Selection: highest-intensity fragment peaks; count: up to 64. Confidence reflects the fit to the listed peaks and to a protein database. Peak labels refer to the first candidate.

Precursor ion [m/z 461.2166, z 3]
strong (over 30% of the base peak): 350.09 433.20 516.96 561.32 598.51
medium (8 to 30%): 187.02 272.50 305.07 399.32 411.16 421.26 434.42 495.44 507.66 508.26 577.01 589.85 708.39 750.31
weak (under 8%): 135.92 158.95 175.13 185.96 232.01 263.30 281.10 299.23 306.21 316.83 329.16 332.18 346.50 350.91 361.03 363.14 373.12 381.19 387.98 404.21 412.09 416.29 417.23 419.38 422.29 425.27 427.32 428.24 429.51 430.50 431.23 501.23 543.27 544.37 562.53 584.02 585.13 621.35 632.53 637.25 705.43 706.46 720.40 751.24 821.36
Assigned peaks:
- y1 +R, 175.13
- y3 +SK(+43.01), 433.20
- y4 +Q, 561.32
- y6 2+ +EA, 381.19
- y9 2+ +VGD, 516.96
- y10 2+ +Y, 598.51
- y10 3+, 399.32
- b2 +DA, 187.02
- b3 +Y, 350.09
- b6 +VGD, 621.35
- b7 +E, 750.31
- b8 +A, 821.36
- b8 2+, 411.16
- y2-NH3, 329.16
- y4-H2O, 543.27
- y9-H2O 2+, 507.66
- a4, 421.26
- b3 isotope, 350.91
- b7 isotope, 751.24
Leading candidate: DAYVGDEAQSK(+43.01)R, probable, 90%
Modifications: carbamylation on K11; Precursor mass error: +0.7 ppm; Bond coverage: 7 of 11; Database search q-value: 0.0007; Neutral mass: 1380.628 Da; Order not shown by the fragments: D1-A2, V4-D6, S10-K11

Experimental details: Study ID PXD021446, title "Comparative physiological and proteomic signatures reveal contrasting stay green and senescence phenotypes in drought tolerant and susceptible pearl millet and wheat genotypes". Species listed for the study: Triticum aestivum and [Pennisetum] glaucum subsp. monodii. Comparative physiological and proteomic study of drought stress responses in drought-tolerant and susceptible genotypes of pearl millet (843-22B, ICTP8203) and wheat (White Fife, TRI 5630). Roots, leaves and seeds were collected from well-watered control and drought-stressed plants with four biological replicates per condition to define stay-green and senescence proteome signatures. Sample conditions: extract: total protein, SDS-PAGE pre-fractionated, in-gel tryptic digest. Protein cleavage by trypsin. Fragment spectra were generated by CID and measured on LTQ Orbitrap Elite. Expect fragment mass errors of up to 0.5 m/z.